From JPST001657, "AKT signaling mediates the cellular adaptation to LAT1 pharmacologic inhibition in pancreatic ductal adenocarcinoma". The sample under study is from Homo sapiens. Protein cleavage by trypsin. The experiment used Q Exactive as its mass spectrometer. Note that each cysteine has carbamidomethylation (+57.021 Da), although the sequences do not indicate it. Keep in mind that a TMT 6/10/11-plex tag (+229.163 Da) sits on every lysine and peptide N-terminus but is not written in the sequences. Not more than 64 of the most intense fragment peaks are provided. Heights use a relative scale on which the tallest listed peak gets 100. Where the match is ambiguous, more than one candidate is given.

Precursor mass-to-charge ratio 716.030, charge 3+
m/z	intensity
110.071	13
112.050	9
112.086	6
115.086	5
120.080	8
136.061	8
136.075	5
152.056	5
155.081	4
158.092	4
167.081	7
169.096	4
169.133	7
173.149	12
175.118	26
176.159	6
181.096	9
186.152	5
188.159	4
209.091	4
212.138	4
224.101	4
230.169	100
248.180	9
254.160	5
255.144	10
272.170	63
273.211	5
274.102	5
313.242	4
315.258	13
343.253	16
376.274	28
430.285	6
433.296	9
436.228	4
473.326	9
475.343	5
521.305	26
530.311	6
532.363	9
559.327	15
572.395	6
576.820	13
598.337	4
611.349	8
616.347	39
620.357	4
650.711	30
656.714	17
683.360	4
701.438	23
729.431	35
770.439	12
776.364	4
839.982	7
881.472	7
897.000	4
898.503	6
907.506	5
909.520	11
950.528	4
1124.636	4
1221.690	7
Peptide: ISEGLPT(ph)PTKMT(ph)PR, 85%; or ISEGLPT(ph)PT(ph)KMTPR, 15%
Positional isomers that this scan does not fully resolve.
Modifications: phosphorylation on T7 and phosphorylation on T12 | Formula: C82[13C]8H156N20[15N]2O31P2S | Theoretical neutral mass: 2145.0712 Da | Explained intensity: 53% | Bond coverage: 7 of 13 | Protein: Retinoblastoma-associated protein (RB1, P06400)
Marked peaks for the leading candidate:
112.086 imm R-NH3
158.092 y1-NH3
175.118 y1
230.169 intact tag
254.160 y2-H2O
255.144 y2-NH3
272.170 y2
274.102 int(SEG)
315.258 a1
343.253 b1
430.285 b2
521.305 y7-H3PO4²⁺
559.327 b3
598.337 b4-H2O
616.347 b4
701.438 a5
729.431 b5
909.520 b7-H3PO4